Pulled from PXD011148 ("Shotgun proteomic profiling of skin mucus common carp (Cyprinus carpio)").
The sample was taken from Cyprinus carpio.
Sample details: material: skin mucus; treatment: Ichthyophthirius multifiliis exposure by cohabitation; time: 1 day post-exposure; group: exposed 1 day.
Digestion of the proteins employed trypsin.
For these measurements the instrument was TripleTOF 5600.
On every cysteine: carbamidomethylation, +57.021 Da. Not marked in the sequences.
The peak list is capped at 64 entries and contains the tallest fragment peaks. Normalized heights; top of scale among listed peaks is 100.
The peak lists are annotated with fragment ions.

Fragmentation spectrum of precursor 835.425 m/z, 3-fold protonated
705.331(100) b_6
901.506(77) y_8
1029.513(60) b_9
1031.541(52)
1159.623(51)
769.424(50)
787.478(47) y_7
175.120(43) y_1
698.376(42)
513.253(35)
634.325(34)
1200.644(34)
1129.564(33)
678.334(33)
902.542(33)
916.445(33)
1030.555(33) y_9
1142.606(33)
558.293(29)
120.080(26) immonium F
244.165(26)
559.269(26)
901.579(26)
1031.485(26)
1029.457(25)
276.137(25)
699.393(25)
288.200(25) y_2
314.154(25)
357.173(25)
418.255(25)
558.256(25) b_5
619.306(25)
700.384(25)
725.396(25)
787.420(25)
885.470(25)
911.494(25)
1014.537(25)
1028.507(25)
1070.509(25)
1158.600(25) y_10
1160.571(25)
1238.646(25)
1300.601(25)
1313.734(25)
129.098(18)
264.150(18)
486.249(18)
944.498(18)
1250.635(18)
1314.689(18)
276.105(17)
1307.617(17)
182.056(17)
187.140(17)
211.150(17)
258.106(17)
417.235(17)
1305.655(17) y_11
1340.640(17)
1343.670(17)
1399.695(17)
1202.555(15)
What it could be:
* SVYAHFPINVAM(+15.99)QENGTLVEIR (90%)
Modified residues: oxidation on M12; Molecular formula: C111H174N30O34S; Monoisotopic mass: 2503.2529 Da; Matched intensity: 26%; Bond coverage: 10 of 21; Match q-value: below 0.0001